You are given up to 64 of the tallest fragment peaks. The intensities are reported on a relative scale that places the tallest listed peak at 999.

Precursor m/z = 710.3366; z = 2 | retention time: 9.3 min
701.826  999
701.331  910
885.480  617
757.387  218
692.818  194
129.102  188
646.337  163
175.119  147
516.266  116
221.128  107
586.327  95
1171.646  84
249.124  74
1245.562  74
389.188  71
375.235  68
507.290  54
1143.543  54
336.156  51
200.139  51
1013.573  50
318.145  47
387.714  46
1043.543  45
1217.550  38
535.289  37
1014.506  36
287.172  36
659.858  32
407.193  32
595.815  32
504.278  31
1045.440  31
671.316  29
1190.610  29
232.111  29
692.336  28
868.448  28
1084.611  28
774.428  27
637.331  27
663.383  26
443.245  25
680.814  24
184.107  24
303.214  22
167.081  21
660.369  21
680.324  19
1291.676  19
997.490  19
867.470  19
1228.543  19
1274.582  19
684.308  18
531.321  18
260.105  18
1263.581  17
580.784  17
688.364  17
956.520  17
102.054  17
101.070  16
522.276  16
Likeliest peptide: QMEQENRESLR (99%)
Molecular formula: C55H94N20O22S; Matched intensity: 53%; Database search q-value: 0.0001; Protein's organism: Akkermansia muciniphila; Order not fixed by the main ion series: Q1-M2, Q4-E5, S9-L10
Fragment matches: 101.070: a1 | 102.054: imm(E) | 175.119: y1 | 232.111: a2 | 260.105: b2 | 375.235: y3 | 387.714: y6 2+ | 504.278: y4 | 516.266: y8 2+ | 580.784: y9 2+ | 660.369: y5 | 701.331: p-H2O 2+ | 701.826: p-NH3 2+ | 757.387: y6-NH3 | 774.428: y6 | 1014.506: y8-NH3 | 1045.440: b8 | 1143.543: y9-NH3 | 1228.543: b10-NH3 | 1245.562: b10 | 1274.582: y10-NH3
Likely also present: TFSAKPQEVERK (2+, m/z 710.38): 249.124: b2 | 303.214: y2 | 336.156: b3 | 407.193: b4 | 531.321: y4 | 535.289: b5 | 885.480: y7 | 1013.573: y8 | 1084.611: y9 | 1171.646: y10

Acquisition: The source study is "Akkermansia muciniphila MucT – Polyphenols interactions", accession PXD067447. The sample analysed here came from Akkermansia muciniphila ATCC BAA-835. The sample: strain: MucT (ATCC BAA-835); material: cells; medium: basal medium; treatment: vehicle control; time: 12 h. Digestion protease: trypsin. How were the spectra acquired? On Orbitrap Exploris 480, using HCD.